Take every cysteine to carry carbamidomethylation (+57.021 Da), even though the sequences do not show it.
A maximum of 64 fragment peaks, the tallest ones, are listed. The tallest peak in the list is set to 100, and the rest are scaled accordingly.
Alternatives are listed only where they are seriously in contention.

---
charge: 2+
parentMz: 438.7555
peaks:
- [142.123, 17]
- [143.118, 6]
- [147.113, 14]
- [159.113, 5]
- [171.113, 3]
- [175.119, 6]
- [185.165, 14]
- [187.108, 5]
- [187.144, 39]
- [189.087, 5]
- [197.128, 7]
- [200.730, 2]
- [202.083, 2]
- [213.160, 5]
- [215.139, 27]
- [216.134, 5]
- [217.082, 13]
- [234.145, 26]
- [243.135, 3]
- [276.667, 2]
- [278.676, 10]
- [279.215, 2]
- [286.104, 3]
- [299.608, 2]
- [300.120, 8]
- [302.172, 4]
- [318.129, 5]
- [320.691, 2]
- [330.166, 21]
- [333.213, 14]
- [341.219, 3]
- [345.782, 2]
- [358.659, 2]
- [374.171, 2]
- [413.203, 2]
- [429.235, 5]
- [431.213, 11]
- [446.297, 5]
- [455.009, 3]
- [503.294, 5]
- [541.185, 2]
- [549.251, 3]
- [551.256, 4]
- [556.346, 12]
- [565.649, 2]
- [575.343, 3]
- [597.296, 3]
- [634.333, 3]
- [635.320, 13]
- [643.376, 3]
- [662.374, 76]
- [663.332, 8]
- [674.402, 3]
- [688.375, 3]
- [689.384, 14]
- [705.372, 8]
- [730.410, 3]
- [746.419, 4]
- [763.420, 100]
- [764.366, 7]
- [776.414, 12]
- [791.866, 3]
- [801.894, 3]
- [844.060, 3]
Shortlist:
* ITSELVSK: 90%
* LTDTLVSK: 10%
PTMs: none | Chemical formula: C38H69N9O14 | Monoisotopic mass: 875.4964 Da | Matched intensity: 69% | Backbone bonds with an ion: 7 of 7 | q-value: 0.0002 | Precursor neutral mass: 875.496 Da | Residues whose order the peaks leave open: none
Fragment assignments for the first candidate:
* 147.11 = y(1)
* 159.11 = internal VS-CO
* 185.17 = internal LV-CO
* 187.11 = internal VS
* 187.14 = a(2)
* 189.09 = internal TS
* 197.13 = b(2)-H2O
* 213.16 = internal LV
* 215.14 = b(2)
* 216.13 = y(2)-H2O
* 217.08 = internal SE
* 234.15 = y(2)
* 243.14 = internal EL
* 300.12 = internal TSE-H2O
* 302.17 = b(3)
* 318.13 = internal TSE
* 330.17 = internal SEL
* 333.21 = y(3)
* 413.20 = b(4)-H2O
* 429.24 = internal SELV
* 431.21 = b(4)
* 446.30 = y(4)
* 575.34 = y(5)
* 662.37 = y(6)
* 763.42 = y(7)

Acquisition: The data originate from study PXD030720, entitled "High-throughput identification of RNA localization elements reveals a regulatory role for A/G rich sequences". Sample from Mus musculus. Sample details: material: RNA pull-down eluate from differentiated neuronal cell lysate; extract: desthiobiotinylated RNA affinity purification. Peptides were produced with trypsin as the protease. Instrument = Q Exactive HF. Fragment m/z values are singly charged equivalents where a charge could be assigned, and as recorded otherwise.